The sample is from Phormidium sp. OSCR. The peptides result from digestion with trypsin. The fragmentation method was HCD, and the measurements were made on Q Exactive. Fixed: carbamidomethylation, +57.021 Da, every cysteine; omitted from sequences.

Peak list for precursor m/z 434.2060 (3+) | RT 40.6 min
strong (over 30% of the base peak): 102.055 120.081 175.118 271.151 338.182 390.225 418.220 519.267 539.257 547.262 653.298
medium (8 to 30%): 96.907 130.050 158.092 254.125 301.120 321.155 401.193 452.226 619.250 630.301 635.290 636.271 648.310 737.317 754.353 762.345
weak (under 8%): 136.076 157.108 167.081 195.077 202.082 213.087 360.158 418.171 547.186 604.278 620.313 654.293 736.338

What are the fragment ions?
418.220: b3, 539.257: y4, 547.262: b4, 102.055: Imm-E, 120.081: Imm-F, 271.151: b2, 390.225: a3, 338.182: y2, 175.118: y1, 653.298: y5, 519.267: a4, 452.226: y3, 636.271: y5-NH3, 630.301: b5-H2O, 737.317: y6-NH3, 754.353: y6, 321.155: y2-NH3, 648.310: b5, 635.290: y5-H2O, 762.345: b6, 254.125: b2-NH3, 401.193: b3-NH3, 158.092: y1-NH3, 736.338: y6-H2O, 202.082: int NS, 136.076: Imm-Y, 157.108: y1-H2O, 620.313: a5

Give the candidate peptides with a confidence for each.
RNFETNSNYR
Probability: 99%

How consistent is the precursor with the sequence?
The expected m/z is 434.2058, making the error +0.4 ppm.

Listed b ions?
b2, b3, b4, b5 and b6.